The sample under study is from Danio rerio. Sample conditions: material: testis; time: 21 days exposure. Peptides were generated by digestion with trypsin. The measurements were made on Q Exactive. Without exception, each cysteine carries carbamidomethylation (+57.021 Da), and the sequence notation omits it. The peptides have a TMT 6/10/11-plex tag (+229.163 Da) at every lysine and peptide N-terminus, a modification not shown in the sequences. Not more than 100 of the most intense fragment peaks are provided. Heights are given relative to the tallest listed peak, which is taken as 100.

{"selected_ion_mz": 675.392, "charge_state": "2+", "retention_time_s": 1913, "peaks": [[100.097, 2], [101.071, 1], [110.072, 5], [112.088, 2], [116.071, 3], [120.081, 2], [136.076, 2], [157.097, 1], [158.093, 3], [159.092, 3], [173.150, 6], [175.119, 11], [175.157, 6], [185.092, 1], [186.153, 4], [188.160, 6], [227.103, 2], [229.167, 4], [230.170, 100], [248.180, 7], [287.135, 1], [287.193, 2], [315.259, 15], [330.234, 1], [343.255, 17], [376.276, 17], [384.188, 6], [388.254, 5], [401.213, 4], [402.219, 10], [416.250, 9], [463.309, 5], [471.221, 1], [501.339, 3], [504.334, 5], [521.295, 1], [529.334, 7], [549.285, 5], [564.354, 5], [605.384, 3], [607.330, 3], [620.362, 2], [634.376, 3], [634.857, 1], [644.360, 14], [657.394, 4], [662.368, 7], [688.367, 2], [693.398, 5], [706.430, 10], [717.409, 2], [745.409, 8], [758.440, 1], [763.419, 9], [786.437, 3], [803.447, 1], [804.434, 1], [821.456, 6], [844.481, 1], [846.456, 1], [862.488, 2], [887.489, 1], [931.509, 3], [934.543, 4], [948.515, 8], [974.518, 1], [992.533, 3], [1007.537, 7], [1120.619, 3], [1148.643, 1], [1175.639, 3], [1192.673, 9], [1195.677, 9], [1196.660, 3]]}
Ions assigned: y1 (376.276); y2 (463.309); y3 (564.354); y4 (693.398); y5 (821.456); y6 (934.543); b1 (416.250); b2 (529.334); b3 (657.394); b4 (786.437); b5 (887.489); b6 (974.518); y5-H2O (803.447); y5-NH3 (804.434); a1 (388.254); a2 (501.339); a4 (758.440); imm Q (101.071); imm W (159.092); intact tag (230.170)
Proposed peptide: WLQETSK, probability 99%
PTMs: only the fixed ones; Molecular formula: C56[13C]8H102N12[15N]2O17; Calculated mass: 1348.7756 Da; Matched intensity: 42%; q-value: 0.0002; Source protein: Host cell factor 1 (hcfc1b, A0A8M9PQY4); Neutral mass: 1348.769 Da